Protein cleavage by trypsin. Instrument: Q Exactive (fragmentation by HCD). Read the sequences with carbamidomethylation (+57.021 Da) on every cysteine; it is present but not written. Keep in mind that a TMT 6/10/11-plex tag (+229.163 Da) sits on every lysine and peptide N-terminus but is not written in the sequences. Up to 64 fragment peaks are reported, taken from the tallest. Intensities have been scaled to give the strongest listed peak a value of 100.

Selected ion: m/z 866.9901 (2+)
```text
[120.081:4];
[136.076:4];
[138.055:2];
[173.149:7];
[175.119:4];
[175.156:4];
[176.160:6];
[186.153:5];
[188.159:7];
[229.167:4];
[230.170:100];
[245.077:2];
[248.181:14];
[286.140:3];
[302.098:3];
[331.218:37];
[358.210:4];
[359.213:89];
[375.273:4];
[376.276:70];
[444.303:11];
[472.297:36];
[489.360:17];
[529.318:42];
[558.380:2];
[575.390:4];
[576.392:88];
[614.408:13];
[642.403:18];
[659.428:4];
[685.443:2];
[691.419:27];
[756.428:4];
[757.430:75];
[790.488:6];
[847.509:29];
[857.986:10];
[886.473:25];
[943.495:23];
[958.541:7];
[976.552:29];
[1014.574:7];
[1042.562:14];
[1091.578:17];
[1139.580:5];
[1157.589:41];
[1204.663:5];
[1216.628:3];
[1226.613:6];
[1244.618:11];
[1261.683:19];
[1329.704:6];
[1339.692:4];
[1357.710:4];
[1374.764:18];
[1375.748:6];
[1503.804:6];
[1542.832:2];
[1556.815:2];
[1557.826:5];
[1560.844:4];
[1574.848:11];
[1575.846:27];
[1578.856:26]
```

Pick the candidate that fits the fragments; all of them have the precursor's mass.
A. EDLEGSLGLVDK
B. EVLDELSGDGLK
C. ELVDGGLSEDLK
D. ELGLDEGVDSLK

(D)

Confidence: 99%
Peak annotations: cleaved tag at 230.17, int. DE at 245.08, int. GLD at 286.14, int. DEG at 302.10, a1 at 331.22, b1 at 359.21, y1 at 376.28, a2 at 444.30, b2 at 472.30, y2 at 489.36, b3 at 529.32, y3-H2O at 558.38, y3 at 576.39, a4 at 614.41, b4 at 642.40, y4 at 691.42, b5 at 757.43, y5 at 790.49, y6 at 847.51, parent-H2O^2 at 857.99, b6 at 886.47, b7 at 943.50, y7-H2O at 958.54, y7 at 976.55, b8 at 1042.56, y8 at 1091.58, b9-H2O at 1139.58, b9 at 1157.59, y9 at 1204.66, a10 at 1216.63, b10-H2O at 1226.61, b10 at 1244.62, y10 at 1261.68, a11 at 1329.70, b11-H2O at 1339.69, b11 at 1357.71, y11 at 1374.76